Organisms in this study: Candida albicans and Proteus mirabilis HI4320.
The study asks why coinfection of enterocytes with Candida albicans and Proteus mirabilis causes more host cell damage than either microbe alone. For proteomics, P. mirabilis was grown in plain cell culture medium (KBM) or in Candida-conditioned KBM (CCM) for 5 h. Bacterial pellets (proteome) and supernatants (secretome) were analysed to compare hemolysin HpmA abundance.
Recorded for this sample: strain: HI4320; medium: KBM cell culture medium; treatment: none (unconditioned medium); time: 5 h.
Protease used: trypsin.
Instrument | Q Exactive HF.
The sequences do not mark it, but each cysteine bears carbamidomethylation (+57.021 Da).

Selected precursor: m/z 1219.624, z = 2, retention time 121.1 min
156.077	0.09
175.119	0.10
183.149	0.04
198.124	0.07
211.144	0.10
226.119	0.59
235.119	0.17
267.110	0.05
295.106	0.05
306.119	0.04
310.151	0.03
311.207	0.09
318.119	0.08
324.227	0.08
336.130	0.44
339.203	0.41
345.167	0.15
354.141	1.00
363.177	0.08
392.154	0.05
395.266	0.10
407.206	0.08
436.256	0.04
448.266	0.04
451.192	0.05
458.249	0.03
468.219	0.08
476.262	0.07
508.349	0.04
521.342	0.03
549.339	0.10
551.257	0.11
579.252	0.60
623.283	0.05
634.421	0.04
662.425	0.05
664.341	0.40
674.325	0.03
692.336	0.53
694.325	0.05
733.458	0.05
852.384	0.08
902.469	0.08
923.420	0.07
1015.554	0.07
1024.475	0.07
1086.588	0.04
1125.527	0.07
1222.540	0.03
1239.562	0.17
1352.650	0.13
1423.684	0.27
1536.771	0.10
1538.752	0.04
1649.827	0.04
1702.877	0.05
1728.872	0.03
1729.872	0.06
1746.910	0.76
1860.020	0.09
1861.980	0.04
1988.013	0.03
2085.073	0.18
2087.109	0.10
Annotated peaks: y1 (175.119), y3 (407.206), y5 (623.283), y6 (694.325), y8 (852.384), y9 (923.420), y10 (1024.475), y11 (1125.527), y12 (1239.562), y13 (1352.650), y14 (1423.684), y15 (1536.771), y16 (1649.827), y17 (1746.910), y18 (1860.020), y19 (1988.013), y20 (2085.073), b3 (354.141), b4 (451.192), b5 (579.252), b6 (692.336), b8 (902.469), b9 (1015.554), b10 (1086.588), y12-NH3 (1222.540), y17-H2O (1728.872), y17-NH3 (1729.872), b3-H2O (336.130), b6-H2O (674.325), a5 (551.257), a6 (664.341), internal-LP-CO (183.149), internal-PQ-CO (198.124), internal-LP (211.144), internal-PQ (226.119), internal-HP (235.119), internal-EH (267.110), internal-LPL (324.227), internal-PQL (339.203), internal-HPQ (363.177), internal-PLIA (395.266), internal-PQLP (436.256), internal-HPQL (476.262), internal-PLIAI (508.349), internal-PQLPL (549.339), internal-PQLPLI (662.425)
Interpretation: SEHPQLPLIAINTTAGTASEMTR
Confidence in the match: firm
Formula: C103H172N30O36S
Explained intensity: 88%
Cleavages seen: 17 of 22
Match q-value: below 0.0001
Organism: Proteus mirabilis